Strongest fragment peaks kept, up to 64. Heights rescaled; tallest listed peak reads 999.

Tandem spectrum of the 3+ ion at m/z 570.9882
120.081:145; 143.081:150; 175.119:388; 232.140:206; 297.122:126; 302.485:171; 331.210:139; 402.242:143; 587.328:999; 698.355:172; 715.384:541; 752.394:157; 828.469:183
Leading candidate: AATGLDLGAIIQGQAVGR, probability 0.90
Modifications: none
Error: +0.2 ppm
Matched intensity: 87%
Fragment assignments: [(587.328, "y6"), (715.384, "y7"), (175.119, "y1"), (232.140, "y2"), (828.469, "y8"), (698.355, "y7-NH3"), (752.394, "b9-H2O"), (143.081, "b2"), (402.242, "y4"), (331.210, "y3")]

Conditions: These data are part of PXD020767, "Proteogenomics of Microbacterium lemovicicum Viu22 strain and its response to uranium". This sample is of Microbacterium sp. LEw-1055 origin. The sample: strain: Viu22. enzyme=trypsin. MS used: Q Exactive HF.